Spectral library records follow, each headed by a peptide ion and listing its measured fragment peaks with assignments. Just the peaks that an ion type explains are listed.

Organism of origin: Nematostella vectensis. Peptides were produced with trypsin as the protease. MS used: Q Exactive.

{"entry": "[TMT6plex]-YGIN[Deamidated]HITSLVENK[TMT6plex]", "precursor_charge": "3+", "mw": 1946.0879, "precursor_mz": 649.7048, "mz_values": [110.07, 111.07, 136.08, 201.12, 215.14, 223.15, 230.17, 251.15, 284.16, 302.17, 376.27, 473.29, 490.32, 535.34, 563.34, 601.35, 619.36, 678.36, 718.43, 769.42, 787.43, 797.41, 815.42, 831.51, 910.50, 918.54, 928.51, 1001.58, 1011.54, 1019.59, 1029.55, 1098.57, 1116.58, 1132.67, 1211.66], "intensity_values": [43, 2, 20, 2, 2, 2, 31, 3, 4, 2, 16, 2, 20, 4, 12, 5, 27, 32, 24, 13, 36, 11, 100, 6, 3, 11, 13, 2, 10, 15, 9, 15, 6, 2, 2], "ion": ["imm H", "imm H M+1", "imm Y", "int. SL", "int. IT", "int. HI-CO", "intact tag", "int. HI", "int. ITS-H2O", "int. ITS", "y1+", "y2-NH3+", "y2+", "a3+", "b3+", "y3-H2O+", "y3+", "b4+", "y4+", "y12-NH3++", "a5+", "b5-H2O+", "b5+", "y5+", "b6-H2O+", "y6+", "b6+", "y7-H2O+", "b7-H2O+", "y7+", "b7+", "b8-H2O+", "b8+", "y8+", "b9-H2O+"]}
Chance of being right: 99%

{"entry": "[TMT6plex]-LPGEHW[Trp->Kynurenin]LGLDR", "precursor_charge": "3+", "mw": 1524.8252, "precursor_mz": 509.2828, "mz_values": [102.06, 110.07, 111.07, 112.09, 143.12, 158.09, 171.11, 175.12, 230.17, 249.10, 267.11, 273.12, 284.12, 290.15, 315.26, 328.14, 343.25, 386.20, 403.23, 421.18, 440.31, 443.22, 450.74, 460.25, 468.25, 497.33, 573.33, 592.29, 598.37, 626.37, 746.38, 763.41, 763.43, 900.46, 953.50], "intensity_values": [6, 100, 4, 2, 2, 5, 2, 30, 15, 2, 2, 7, 2, 2, 9, 4, 31, 2, 2, 3, 2, 4, 2, 23, 2, 13, 30, 3, 14, 44, 10, 15, 13, 2, 10], "ion": ["imm E", "imm H", "imm H M+1", "imm R-NH3", "int. LG-CO", "y1-NH3+", "int. LG", "y1+", "intact tag", "int. EH-H2O", "int. EH", "y2-NH3+", "int. PGE", "y2+", "a1+", "int. HW[Trp->Kynurenin]", "b1+", "y3-NH3+", "y3+", "int. PGEH", "b2+", "y4-NH3+", "y7++", "y4+", "b6-H2O++", "b3+", "y5+", "y10++", "a4+", "b4+", "y6-NH3+", "y6+", "b5+", "y7+", "b6+"]}
Chance of being right: 90%

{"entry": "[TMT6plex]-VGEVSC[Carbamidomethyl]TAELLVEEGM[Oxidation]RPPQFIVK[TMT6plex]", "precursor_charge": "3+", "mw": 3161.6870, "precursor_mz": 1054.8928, "mz_values": [230.17, 301.24, 329.23, 376.27, 386.25, 475.34, 487.30, 515.30, 586.37, 588.42, 614.36, 701.39, 735.49, 861.42, 962.47, 1015.50, 1057.65, 1162.55, 1213.75, 1275.63, 1353.80, 1388.71, 1417.80, 1482.85, 1487.78, 1546.84, 1611.89, 1616.82, 1710.95, 1824.04, 1937.12, 2042.02, 2106.01, 2137.19, 2238.25, 2485.30, 2584.37, 2624.32, 2723.39, 2770.43], "intensity_values": [100, 36, 42, 65, 12, 24, 11, 48, 7, 10, 26, 13, 8, 10, 11, 13, 65, 34, 10, 28, 31, 18, 8, 18, 7, 5, 12, 7, 10, 8, 12, 18, 5, 7, 5, 15, 8, 7, 7, 14], "ion": ["intact tag", "a1+", "b1+", "y1+", "b2+", "y2+", "a3+", "b3+", "a4+", "y3+", "b4+", "b5+", "y4+", "b6+", "b7+", "b8-H2O+", "y7+", "b9+", "y8+", "b10+", "y10-CH4SO+", "b11+", "y10+", "y11-CH4SO+", "b12+", "y11+", "y12-CH4SO+", "b13+", "y13-CH4SO+", "y14-CH4SO+", "y15-CH4SO+", "b17-CH4SO+", "b17+", "y17-CH4SO+", "y18-CH4SO+", "y20-CH4SO+", "y21-CH4SO+", "b22-CH4SO+", "b23-CH4SO+", "y23-CH4SO+"]}
Chance of being right: 99%

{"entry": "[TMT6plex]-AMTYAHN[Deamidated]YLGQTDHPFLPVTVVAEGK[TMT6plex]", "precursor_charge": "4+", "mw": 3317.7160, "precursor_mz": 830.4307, "mz_values": [110.07, 111.07, 120.08, 136.07, 143.12, 169.13, 171.11, 173.13, 197.13, 201.12, 230.17, 245.13, 253.09, 280.16, 298.17, 358.21, 376.27, 397.24, 433.29, 533.29, 544.32, 562.33, 633.37, 693.32, 696.35, 731.01, 732.44, 767.39, 876.45, 904.44, 932.55, 1019.47, 1039.47, 1096.01, 1128.67, 1154.54, 1182.53, 1295.61, 1352.63, 1480.69, 1696.76, 1805.82, 1833.82, 1930.87, 2174.01, 2471.18], "intensity_values": [80, 6, 6, 6, 6, 15, 9, 9, 12, 11, 32, 19, 9, 32, 14, 10, 21, 6, 87, 9, 6, 74, 100, 16, 20, 17, 46, 42, 6, 15, 15, 73, 12, 23, 17, 7, 31, 20, 7, 9, 27, 8, 34, 7, 7, 38], "ion": ["imm H", "imm H M+1", "imm F", "imm Y", "int. LG-CO", "int. PV-CO", "int. LG", "int. VT-CO", "int. PV", "int. VT", "intact tag", "int. PF", "int. HN[Deamidated]", "int. PVT-H2O", "int. PVT", "y5-NH3++", "y1+", "int. PVTV", "y2+", "b3+", "y3-H2O+", "y3+", "y4+", "b16+++", "b4+", "b17+++", "y5+", "b5+", "a6+", "b6+", "y7+", "b7+", "b16++", "b17++", "y9+", "a8+", "b8+", "b9+", "b10+", "b11+", "b13+", "a14+", "b14+", "b15+", "b17-NH3+", "b20-NH3+"]}
Chance of being right: 99%

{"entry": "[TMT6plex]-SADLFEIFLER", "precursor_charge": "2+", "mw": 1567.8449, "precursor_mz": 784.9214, "mz_values": [102.05, 112.09, 120.08, 158.09, 175.12, 215.14, 230.17, 233.16, 243.13, 261.16, 277.11, 287.13, 289.20, 304.16, 317.20, 360.24, 388.23, 390.20, 400.21, 417.24, 503.26, 547.28, 564.31, 588.35, 616.34, 677.39, 775.91, 806.43, 864.45, 892.45, 953.50, 977.54, 1005.53, 1066.58, 1124.60, 1152.60, 1181.61, 1252.64, 1265.68], "intensity_values": [10, 8, 55, 11, 100, 4, 56, 9, 8, 11, 6, 13, 9, 7, 23, 10, 9, 10, 10, 6, 75, 8, 7, 3, 33, 29, 11, 5, 8, 96, 12, 3, 40, 56, 5, 22, 11, 15, 8], "ion": ["imm E", "imm R-NH3", "imm F", "y1-NH3+", "y1+", "int. EI-CO", "intact tag", "int. LF-CO", "int. EI", "int. LF", "int. FE", "y2-NH3+", "a1+", "y2+", "b1+", "a2+", "b2+", "int. LFE", "y3-NH3+", "y3+", "b3+", "y4-NH3+", "y4+", "a4+", "b4+", "y5+", "p-H2O++", "y6+", "a6+", "b6+", "y7+", "a7+", "b7+", "y8+", "a8+", "b8+", "y9+", "y10+", "b9+"]}
Chance of being right: 99%